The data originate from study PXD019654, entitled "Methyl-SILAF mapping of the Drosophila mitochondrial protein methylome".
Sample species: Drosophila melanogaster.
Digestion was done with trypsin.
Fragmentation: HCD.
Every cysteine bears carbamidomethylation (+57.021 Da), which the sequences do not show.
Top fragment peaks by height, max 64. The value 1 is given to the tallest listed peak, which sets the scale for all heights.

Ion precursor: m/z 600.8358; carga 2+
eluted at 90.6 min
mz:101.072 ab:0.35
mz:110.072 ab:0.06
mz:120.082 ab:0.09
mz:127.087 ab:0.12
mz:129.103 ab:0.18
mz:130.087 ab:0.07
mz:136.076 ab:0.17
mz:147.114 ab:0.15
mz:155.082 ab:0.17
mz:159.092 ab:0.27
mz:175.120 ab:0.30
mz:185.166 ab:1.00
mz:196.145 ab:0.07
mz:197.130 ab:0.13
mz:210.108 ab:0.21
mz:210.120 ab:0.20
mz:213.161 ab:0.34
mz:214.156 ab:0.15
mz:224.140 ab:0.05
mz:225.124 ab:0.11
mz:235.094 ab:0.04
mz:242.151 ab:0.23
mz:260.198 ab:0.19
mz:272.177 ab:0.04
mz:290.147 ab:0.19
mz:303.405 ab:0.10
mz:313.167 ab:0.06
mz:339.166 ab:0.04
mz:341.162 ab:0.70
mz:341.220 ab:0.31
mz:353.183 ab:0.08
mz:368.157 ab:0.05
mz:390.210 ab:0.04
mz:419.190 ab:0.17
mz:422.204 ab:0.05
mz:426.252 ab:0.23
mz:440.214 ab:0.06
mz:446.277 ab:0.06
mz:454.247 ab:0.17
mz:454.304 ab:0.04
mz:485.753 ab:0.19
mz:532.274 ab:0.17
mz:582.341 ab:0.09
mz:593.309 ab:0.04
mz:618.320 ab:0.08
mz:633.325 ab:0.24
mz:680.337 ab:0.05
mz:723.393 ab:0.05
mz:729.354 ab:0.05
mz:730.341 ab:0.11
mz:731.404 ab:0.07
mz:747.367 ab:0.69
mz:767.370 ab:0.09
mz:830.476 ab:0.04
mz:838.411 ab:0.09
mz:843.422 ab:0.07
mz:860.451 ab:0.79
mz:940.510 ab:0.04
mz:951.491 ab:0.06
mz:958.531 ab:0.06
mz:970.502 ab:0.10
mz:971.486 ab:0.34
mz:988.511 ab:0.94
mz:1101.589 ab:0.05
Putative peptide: VIQLNTLEDR (confident, 99%)
Calculated monoisotopic mass: 1199.6510 Da | Mass error: +5.0 ppm | Bond coverage: 9 of 9 | Residues the ladder does not order: none
Fragment assignments:
  175.120 y1
  290.147 y2
  419.190 y3
  532.274 y4
  633.325 y5
  747.367 y6
  860.451 y7
  988.511 y8
  1101.589 y9
  213.161 b2
  341.220 b3
  454.304 b4
  729.354 y6-H2O
  730.341 y6-NH3
  843.422 y7-NH3
  970.502 y8-H2O
  971.486 y8-NH3
  485.753 y8-H2O²⁺
  185.166 a2
  214.156 IQ-CO internal
  242.151 IQ internal
  101.072 imm(Q)
Likely co-fragmented peptide: YGQPSNSILASSGNGFAK [z=3] - y1 147.114, y6 593.309, y7 680.337, y8 767.370, y9 838.411, y10 951.491